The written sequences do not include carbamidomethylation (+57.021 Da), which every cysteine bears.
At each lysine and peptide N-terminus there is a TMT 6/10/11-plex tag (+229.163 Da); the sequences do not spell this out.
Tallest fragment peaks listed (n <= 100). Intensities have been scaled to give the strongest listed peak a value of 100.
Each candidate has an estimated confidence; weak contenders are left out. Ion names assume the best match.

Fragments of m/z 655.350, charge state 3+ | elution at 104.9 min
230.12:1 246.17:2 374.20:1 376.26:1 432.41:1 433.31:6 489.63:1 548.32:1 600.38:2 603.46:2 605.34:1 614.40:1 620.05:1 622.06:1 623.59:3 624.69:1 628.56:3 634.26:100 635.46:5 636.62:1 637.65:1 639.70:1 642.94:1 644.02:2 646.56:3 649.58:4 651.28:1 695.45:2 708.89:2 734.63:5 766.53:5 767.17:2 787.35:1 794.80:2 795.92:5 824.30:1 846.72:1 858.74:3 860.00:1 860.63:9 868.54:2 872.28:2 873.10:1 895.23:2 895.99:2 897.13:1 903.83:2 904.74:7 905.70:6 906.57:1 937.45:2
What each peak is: y_2 +GK = 433.31 | b_2 +M(+15.99)K = 734.63 | b_8^2+ = 766.53 | parent-18^3+ = 649.58
Proposed peptide: M(+15.99)KENYEFN(+0.98)GK
P(correct): 0.90
Observed mass: 1963.028 Da

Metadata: Sample species: Rattus norvegicus. Experimental condition: strain: Han Wistar (RjHan:WI); time: 12 weeks on diet; diet: CDAA and CSAA animals mixed in one TMT plex. The digesting enzyme was trypsin. Spectra from Orbitrap Fusion Lumos, fragmentation method CID. Fragment m/z values are accurate only to about 0.5.